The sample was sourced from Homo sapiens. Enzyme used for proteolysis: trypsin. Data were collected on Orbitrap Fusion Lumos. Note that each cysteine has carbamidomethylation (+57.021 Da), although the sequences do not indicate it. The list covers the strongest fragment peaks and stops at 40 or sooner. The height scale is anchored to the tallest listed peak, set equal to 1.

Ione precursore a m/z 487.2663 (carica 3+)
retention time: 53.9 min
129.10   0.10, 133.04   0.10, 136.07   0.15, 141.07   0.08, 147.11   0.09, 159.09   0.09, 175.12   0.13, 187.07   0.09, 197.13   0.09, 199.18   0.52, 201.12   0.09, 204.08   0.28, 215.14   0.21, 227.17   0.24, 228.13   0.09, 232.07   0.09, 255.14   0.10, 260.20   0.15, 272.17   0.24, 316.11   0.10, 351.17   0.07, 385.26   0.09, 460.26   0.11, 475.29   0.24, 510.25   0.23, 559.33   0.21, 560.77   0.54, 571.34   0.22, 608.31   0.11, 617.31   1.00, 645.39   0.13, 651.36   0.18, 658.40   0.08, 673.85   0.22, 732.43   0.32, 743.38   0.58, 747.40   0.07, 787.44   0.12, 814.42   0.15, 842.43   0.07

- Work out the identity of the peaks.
  133.04: imm(C(cam)) | 175.12: y1 | 197.13: internal LT-H2O | 199.18: a2 | 215.14: internal LT | 227.17: b2 | 255.14: y2-NH3 | 272.17: y2 | 510.25: y8 2+ | 560.77: y9 2+ | 608.31: y10-H2O 2+ | 617.31: y10 2+ | 673.85: y11 2+ | 842.43: y7-NH3

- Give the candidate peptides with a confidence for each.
  1) LLLTCCSALRPR (0.99)
Another precursor seems to contribute: CAGDWLPR, 2+, precursor 487.73. Ions: 232.07: b2 | 385.26: y3 | 571.34: y4 | 743.38: y6 | 814.42: y7